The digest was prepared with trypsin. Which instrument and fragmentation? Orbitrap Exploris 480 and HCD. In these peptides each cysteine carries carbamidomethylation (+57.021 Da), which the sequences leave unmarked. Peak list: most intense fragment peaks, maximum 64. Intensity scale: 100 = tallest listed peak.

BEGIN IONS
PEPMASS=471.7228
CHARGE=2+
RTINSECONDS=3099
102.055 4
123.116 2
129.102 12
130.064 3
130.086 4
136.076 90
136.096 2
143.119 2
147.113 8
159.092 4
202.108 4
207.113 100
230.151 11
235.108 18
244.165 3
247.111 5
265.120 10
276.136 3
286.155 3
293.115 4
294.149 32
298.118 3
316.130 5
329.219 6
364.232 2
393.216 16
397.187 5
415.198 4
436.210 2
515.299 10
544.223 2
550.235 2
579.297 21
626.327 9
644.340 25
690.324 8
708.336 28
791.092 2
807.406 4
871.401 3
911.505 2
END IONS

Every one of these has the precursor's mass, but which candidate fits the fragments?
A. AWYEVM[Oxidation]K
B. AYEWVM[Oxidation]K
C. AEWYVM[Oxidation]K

Answer: B

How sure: very strong
What each peak is: 207.113 a2+, 136.076 immonium Y, 294.149 y2+, 708.336 y5+, 644.340 y5-CH4SO+, 579.297 y4+, 235.108 b2+, 393.216 y3+, 129.102 y1-H2O+, 230.151 y2-CH4SO+, 515.299 y4-CH4SO+, 265.120 YE-CO internal, 690.324 y5-H2O+, 147.113 y1+, 329.219 y3-CH4SO+, 397.187 EWV-H2O internal, 316.130 EW internal, 247.111 VM[Oxidation] internal, 293.115 YE internal, 159.092 immonium W, 415.198 EWV internal, 102.055 immonium E, 807.406 y6-CH4SO+, 130.086 y1-NH3+, 871.401 y6+, 298.118 EW-H2O internal, 276.136 y2-H2O+, 286.155 WV internal, 436.210 y6++, 550.235 b4+